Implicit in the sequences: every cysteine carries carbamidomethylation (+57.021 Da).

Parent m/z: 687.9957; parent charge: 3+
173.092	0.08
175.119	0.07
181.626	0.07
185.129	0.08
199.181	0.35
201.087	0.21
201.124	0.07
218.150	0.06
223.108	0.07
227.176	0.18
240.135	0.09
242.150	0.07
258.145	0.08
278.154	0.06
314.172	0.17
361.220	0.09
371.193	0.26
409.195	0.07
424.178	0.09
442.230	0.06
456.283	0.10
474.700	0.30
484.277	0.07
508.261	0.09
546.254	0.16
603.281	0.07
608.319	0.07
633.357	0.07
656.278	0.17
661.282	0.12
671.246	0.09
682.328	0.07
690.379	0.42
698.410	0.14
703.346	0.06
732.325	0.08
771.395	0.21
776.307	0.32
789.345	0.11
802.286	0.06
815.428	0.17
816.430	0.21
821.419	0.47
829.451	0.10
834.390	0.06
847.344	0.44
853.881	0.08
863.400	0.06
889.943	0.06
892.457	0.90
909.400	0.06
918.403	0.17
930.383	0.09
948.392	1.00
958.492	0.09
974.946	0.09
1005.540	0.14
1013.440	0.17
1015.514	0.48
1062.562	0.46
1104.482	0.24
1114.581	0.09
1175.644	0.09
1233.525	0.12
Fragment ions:
int TA	173.092
a2	199.181
int VT	201.124
b2	227.176
int EK-H2O	240.135
int EK	258.145
y2	278.154
y3	409.195
y7++	424.178
y8++	474.700
b9++	508.261
y4	546.254
b11++	608.319
y5	661.282
b6	698.410
y13++	732.325
y6	776.307
b7	829.451
y7	847.344
y15++	853.881
y16-H2O++	909.400
y16++	918.403
y8-H2O	930.383
y8	948.392
b8	958.492
y17++	974.946
b9	1015.514
y10	1104.482
b10	1114.581
y11	1233.525
Potential peptides:
1. IIEKDVMEGVTADDHMMK (0.99)
Mods: none | Formula: C86H144N22O30S3 | Monoisotopic mass: 2060.9581 Da | Precursor error: +3.5 ppm | Matched intensity: 50% | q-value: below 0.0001
Apparently also in the isolation window: AEIGIAMGSGTAVAK, 2+, precursor 688.37. Ions: b2 201.087, y2 218.150, b3 314.172, b4 371.193, b5 484.277, y7 633.357, y8 690.379, y9 821.419, y10 892.457, y11 1005.540, y12 1062.562, y13 1175.644

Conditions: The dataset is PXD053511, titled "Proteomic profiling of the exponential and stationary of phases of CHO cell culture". Taxonomy: Cricetulus griseus. Sample details: strain: CHO-K1GS (non-antibody producing); material: cell pellet; medium: CD FortiCHO with 4 mM L-glutamine; treatment: cycloheximide before harvest; dose: 100 µg/ml for 5 min; time: 96 h (exponential phase). The peptides result from digestion with trypsin. Data were collected with HCD fragmentation on Orbitrap Eclipse.